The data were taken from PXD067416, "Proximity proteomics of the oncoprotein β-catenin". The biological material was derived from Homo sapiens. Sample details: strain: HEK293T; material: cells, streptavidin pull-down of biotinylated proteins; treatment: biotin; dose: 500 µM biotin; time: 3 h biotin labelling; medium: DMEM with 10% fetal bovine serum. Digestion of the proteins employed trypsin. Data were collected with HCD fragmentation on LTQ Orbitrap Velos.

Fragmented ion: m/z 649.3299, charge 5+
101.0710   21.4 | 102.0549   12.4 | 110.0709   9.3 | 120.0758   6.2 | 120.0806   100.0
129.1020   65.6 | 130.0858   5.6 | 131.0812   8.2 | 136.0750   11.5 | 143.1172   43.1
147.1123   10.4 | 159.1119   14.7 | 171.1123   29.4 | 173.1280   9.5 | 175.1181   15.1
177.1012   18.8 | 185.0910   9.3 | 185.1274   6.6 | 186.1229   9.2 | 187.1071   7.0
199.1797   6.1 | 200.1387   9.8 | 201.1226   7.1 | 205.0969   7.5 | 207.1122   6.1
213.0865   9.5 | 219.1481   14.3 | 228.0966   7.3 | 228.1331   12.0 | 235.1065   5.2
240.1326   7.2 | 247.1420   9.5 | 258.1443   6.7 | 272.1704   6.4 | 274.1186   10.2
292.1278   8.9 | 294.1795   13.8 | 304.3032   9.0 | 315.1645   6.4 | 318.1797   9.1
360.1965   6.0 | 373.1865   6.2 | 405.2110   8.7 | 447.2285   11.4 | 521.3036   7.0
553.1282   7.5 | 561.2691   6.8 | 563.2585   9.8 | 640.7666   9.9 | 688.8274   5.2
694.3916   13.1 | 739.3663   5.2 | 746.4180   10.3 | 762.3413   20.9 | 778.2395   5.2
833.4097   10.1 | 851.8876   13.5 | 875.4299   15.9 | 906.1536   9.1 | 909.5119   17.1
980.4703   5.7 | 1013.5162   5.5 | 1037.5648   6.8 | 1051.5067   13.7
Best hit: IGFSVQPDRLELGKPDNNDGSKLNSNSGAGR
How sure: 0.90
Mods: none; Chemical formula: C135H220N44O49; Bonds covered: 11 of 30; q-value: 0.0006; Source protein: E3 ubiquitin-protein ligase UBR5 (UBR5, O95071); Residues: 70-100; Protein's organism: Homo sapiens; Measured neutral mass: 3241.613 Da
Annotated peaks: y1+ (175.1181), y4+ (360.1965), y5+ (447.2285), y6+ (561.2691), y8+ (762.3413), y9+ (875.4299), y14++ (688.8274), y17++ (851.8876), b2+ (171.1123), b3+ (318.1797), b4+ (405.2110), a2+ (143.1172), int. GFS-H2O (274.1186), int. GFS (292.1278), int. SVQ (315.1645), imm Q (101.0710), imm E (102.0549), imm F (120.0806)